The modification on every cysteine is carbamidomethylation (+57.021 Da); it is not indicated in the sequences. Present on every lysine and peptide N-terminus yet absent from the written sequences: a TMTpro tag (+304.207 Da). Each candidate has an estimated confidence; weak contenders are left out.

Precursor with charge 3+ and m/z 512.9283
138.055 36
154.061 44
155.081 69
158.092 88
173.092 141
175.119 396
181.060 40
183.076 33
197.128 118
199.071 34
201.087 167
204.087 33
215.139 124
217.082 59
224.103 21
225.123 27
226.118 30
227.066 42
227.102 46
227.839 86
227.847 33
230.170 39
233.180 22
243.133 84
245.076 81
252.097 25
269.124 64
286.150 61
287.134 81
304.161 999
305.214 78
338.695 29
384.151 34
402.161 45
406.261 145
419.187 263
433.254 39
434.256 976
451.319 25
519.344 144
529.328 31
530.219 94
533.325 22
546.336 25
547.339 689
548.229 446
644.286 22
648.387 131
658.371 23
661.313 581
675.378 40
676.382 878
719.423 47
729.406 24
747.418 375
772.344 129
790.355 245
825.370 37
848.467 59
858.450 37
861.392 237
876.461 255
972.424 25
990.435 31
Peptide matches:
1. ELEAELEDER (confidence 99%)
Modified residues: only the fixed ones; Error: -0.6 ppm; Explained intensity: 89%; Cleavages seen: 9 of 9; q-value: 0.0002; Observed mass: 1535.763 Da; Order not shown by the fragments: none
Peak assignments:
y1-NH3: 158.092
int. EA-CO: 173.092
y1: 175.119
int. EA-H2O: 183.076
int. EA: 201.087
int. LE-CO: 215.139
int. ED-CO: 217.082
int. LE-H2O: 225.123
int. ED-H2O: 227.066
int. LE: 243.133
int. ED: 245.076
y2-H2O: 286.150
y2-NH3: 287.134
y2: 304.161
intact tag: 305.214
y3-NH3: 402.161
a1: 406.261
y3: 419.187
b1: 434.256
a2: 519.344
b2-H2O: 529.328
y4-H2O: 530.219
b2: 547.339
y4: 548.229
y5-NH3: 644.286
a3: 648.387
b3-H2O: 658.371
y5: 661.313
b3: 676.382
a4: 719.423
b4-H2O: 729.406
b4: 747.418
y6-H2O: 772.344
y6: 790.355
a5: 848.467
b5-H2O: 858.450
y7: 861.392
b5: 876.461
y8-H2O: 972.424
y8: 990.435

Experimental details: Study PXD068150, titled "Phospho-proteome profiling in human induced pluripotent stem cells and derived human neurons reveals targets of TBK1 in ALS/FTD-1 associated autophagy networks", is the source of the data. The sample was sourced from Homo sapiens. Experimental condition: method: TMTpro 18-plex, Orbitrap HCD MS2. Enzyme: trypsin. The method of fragmentation was HCD.